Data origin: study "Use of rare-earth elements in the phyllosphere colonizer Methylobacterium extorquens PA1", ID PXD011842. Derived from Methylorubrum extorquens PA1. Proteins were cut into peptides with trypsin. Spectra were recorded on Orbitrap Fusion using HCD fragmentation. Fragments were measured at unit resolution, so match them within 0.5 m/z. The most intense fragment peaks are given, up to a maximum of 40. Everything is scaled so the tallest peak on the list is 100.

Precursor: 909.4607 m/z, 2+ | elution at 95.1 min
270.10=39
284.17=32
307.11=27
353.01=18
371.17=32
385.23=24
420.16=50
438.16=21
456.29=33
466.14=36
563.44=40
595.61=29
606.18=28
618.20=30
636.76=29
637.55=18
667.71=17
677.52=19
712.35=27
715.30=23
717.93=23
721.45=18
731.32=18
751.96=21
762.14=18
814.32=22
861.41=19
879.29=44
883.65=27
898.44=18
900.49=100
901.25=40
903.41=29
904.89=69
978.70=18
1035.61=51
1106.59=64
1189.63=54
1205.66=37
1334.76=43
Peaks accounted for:
  270.10 b3
  307.11 y2
  353.01 b4-H2O
  371.17 b4
  420.16 y3
  456.29 a5
  466.14 b5-H2O
  606.18 y5
  667.71 y12 2+
  712.35 b7
  900.49 precursor-H2O 2+
  978.70 y8
  1035.61 y9
  1106.59 y10
  1205.66 y11
  1334.76 y12
Peptide: GPDTIEVAGC(+57.02)VLSVLC(+57.02)K
Chance of being right: 0.98
Close rivals: none
Calculated monoisotopic mass: 1816.9063 Da
Share of listed intensity explained: 48%
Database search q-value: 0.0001
Order taken from the database: G1-D3, C10-L12, S13-V14, C16-K17